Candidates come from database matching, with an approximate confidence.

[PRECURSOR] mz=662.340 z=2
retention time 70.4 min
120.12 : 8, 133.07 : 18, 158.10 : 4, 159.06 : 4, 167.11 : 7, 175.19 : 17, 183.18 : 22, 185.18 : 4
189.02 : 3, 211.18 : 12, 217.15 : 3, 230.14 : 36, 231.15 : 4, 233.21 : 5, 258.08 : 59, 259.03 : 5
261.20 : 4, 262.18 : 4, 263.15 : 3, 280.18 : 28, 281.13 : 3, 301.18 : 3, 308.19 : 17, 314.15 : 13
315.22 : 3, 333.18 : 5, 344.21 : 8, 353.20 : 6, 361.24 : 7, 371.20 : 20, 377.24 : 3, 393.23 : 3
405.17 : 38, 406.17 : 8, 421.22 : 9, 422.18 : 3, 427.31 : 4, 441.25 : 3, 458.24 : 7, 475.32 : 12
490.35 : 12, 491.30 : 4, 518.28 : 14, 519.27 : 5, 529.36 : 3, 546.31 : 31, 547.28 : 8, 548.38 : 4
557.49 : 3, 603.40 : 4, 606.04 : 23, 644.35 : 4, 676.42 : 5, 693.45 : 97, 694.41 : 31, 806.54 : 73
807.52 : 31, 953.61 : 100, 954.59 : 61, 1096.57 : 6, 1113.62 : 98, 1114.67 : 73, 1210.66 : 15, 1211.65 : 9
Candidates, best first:
1. LPC(+57.02)FIFANWR (99%)
Modified residues: carbamidomethylation on C3; Calculated mass: 1322.6594 Da; Neutral mass: 1322.665 Da
Peak assignments:
  953.61 y7
  1113.62 y8
  693.45 y5
  806.54 y6
  1114.67 y8 isotope
  954.59 y7 isotope
  807.52 y6 isotope
  694.41 y5 isotope
  546.31 y4
  606.04 y9^2
  183.18 a2
  371.20 b3
  175.19 y1
  1210.66 y9
  518.28 b4
  211.18 b2
  490.35 a4
  475.32 y3
  1211.65 y9 isotope
  120.12 Imm-F
  344.21 y2-NH3
  547.28 y4 isotope
  361.24 y2
  458.24 y3-NH3
  353.20 b3-H2O
  1096.57 y8-NH3
  676.42 y5-NH3
  519.27 b4 isotope
  159.06 Imm-W
  603.40 a5
  158.10 y1-NH3
  529.36 y4-NH3
  557.49 y8^2

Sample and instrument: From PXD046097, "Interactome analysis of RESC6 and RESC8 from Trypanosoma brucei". Sampled organism(s): Trypanosoma brucei. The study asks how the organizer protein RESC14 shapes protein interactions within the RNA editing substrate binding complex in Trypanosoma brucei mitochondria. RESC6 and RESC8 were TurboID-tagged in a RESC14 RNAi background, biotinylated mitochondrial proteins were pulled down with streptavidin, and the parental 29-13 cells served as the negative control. Sample conditions: strain: procyclic form 29-13; material: mitochondrial extract; extract: streptavidin pulldown of biotinylated proteins; genotype: RESC8-TurboID, RESC14 RNAi. Enzyme used for proteolysis: trypsin. The measurements used Orbitrap Fusion Lumos as the mass spectrometer and HCD for fragmentation. Low-resolution MS/MS; allow 0.5 m/z on fragment masses.